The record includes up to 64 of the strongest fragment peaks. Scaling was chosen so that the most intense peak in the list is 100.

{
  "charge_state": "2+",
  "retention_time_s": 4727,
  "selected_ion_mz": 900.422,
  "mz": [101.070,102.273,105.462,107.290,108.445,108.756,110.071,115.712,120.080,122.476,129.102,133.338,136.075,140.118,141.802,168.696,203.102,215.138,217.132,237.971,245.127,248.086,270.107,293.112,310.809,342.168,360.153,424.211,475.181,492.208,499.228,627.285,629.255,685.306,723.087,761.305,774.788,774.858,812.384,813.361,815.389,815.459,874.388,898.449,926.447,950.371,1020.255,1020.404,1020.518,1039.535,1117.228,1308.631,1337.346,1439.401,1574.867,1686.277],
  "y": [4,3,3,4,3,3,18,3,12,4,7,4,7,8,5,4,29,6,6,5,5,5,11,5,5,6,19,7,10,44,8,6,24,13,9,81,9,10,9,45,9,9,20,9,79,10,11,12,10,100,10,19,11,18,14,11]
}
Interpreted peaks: 101.07 (Imm-Q) | 110.07 (Imm-H) | 120.08 (Imm-F) | 217.13 (internal PF-CO) | 245.13 (internal PF) | 248.09 (y2) | 270.11 (internal PGD) | 360.15 (internal DPF) | 475.18 (y4-NH3) | 492.21 (y4) | 499.23 (b4) | 629.26 (internal PGDPFD) | 685.31 (b5) | 761.31 (y7) | 813.36 (b6) | 874.39 (y8) | 898.45 (a7) | 926.45 (b7) | 1039.54 (b8) | 1308.63 (b11)
Peptide candidates: {"VFDHWQILPGDPFDN": "99%"}
Elemental formula: C85H114N20O24
Protein: Elongation factor 2 (EEF2, Q3SYU2)
Measured neutral mass: 1798.829 Da
Residues the ladder does not order: V1-H4, P9-D11, P12-F13, D14-N15

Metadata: Organism: Bos taurus. Immunopeptidomics of Theileria parva-infected bovine lymphocyte cell lines with defined BoLA genotypes, to identify parasite peptides presented by BoLA-I and BoLA-DR as candidate T-cell antigens. These runs hold BoLA-DR (ILA-21) eluted peptides from individual cell lines, split into pooled odd and even HPLC fractions. The spectra come from peptides that were not subjected to protease digestion.